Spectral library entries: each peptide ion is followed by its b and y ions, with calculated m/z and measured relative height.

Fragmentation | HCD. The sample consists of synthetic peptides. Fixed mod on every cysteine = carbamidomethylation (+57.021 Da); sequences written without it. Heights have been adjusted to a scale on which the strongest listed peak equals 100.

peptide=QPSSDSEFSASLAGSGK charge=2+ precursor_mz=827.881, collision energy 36
147.113	25	y1
204.134	59	y2
226.119	13	b2
291.166	51	y3
313.151	6	b3
348.188	99	y4
419.225	100	y5
532.309	35	y6
619.341	49	y7
690.378	31	y8
777.410	50	y9
924.479	45	y10
1053.521	12	y11
1140.553	21	y12
1255.580	5	y13
1342.612	5	y14
1429.644	9	y15

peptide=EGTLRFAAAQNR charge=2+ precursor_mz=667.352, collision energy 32
175.119	44	y1
187.071	6	b2
288.119	14	b3
289.162	5	y2
417.220	8	y3
423.727	6	b8^2+
467.254	5	y8^2+
488.258	9	y4
523.796	4	y9^2+
557.304	11	b5
559.295	20	y5
602.831	100	y11^2+
630.332	39	y6
775.410	10	b7
777.400	65	y7
846.447	20	b8
917.484	37	b9
1045.542	18	b10
1159.585	17	b11

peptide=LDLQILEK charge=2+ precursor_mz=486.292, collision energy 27
147.113	11	y1
229.118	51	b2
276.155	13	y2
315.695	1	y5^2+
342.202	6	b3
372.237	12	y6^2+
389.239	19	y3
429.750	1	y7^2+
470.261	11	b4
502.324	29	y4
583.345	7	b5
630.382	34	y5
696.429	2	b6
743.466	100	y6
825.472	1	b7
858.493	94	y7

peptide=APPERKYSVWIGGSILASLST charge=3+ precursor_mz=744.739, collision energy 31
120.066	27	y1
169.097	20	b2
207.098	66	y2
607.819	12	b10^2+
664.362	17	b11^2+
721.383	7	b13^2+
764.899	51	b14^2+
821.441	100	b15^2+
842.452	10	b7
877.983	64	b16^2+
913.502	42	b17^2+
957.018	45	b18^2+
1013.560	11	b19^2+
1028.552	13	b9